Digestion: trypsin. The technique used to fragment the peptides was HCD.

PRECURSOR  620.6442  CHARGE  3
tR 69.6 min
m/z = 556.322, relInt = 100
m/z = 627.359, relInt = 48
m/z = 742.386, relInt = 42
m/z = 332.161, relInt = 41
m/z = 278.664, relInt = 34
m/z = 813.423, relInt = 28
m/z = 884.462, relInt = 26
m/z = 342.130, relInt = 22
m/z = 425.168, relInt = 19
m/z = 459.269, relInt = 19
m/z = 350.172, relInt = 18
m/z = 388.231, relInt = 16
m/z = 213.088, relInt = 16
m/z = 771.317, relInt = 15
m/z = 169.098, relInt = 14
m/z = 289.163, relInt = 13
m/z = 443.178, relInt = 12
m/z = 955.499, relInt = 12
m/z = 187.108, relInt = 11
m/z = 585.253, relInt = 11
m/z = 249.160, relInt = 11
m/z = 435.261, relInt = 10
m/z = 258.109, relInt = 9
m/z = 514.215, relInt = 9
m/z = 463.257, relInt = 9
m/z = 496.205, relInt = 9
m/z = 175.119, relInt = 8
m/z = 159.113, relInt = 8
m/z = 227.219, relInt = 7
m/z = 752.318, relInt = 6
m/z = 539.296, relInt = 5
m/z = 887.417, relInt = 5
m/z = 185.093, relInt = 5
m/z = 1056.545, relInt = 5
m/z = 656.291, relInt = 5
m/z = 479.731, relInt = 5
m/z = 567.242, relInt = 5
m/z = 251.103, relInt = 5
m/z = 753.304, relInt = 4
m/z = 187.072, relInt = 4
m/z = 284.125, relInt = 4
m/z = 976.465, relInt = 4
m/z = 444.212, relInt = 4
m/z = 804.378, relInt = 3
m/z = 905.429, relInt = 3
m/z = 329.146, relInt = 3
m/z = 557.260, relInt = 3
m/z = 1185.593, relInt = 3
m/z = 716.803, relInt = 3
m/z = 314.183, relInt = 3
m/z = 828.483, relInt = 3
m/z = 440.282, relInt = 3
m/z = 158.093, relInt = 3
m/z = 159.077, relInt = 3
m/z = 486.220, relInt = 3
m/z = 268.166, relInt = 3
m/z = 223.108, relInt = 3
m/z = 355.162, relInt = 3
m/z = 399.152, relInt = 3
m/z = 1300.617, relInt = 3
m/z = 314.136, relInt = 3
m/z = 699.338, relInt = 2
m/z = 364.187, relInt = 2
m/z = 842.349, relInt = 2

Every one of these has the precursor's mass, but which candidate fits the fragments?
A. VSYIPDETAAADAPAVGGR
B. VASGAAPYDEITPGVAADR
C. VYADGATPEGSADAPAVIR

A, peptide VSYIPDETAAADAPAVGGR.

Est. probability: 0.99
Fragment assignments: 175.119 -> y1, 289.163 -> y3, 388.231 -> y4, 459.269 -> y5, 556.322 -> y6, 278.664 -> y6(2+), 627.359 -> y7, 314.183 -> y7(2+), 742.386 -> y8, 813.423 -> y9, 884.462 -> y10, 955.499 -> y11, 1056.545 -> y12, 1185.593 -> y13, 1300.617 -> y14, 699.338 -> y15(2+), 187.108 -> b2, 350.172 -> b3, 463.257 -> b4, 804.378 -> b7, 905.429 -> b8, 976.465 -> b9, 158.093 -> y1-NH3, 539.296 -> y6-NH3, 169.098 -> b2-H2O, 332.161 -> b3-H2O, 887.417 -> b8-H2O, 159.113 -> a2, 435.261 -> a4, 159.077 -> internal-AD-CO, 185.093 -> internal-PD-CO, 187.072 -> internal-AD, 213.088 -> internal-PD, 223.108 -> internal-SY-CO, 251.103 -> internal-SY, 258.109 -> internal-AAD, 268.166 -> internal-PAV, 284.125 -> internal-DAP, 329.146 -> internal-AAAD, 342.130 -> internal-PDE, 355.162 -> internal-ADAP, 364.187 -> internal-SYI, 443.178 -> internal-PDET, 514.215 -> internal-PDETA, 585.253 -> internal-PDETAA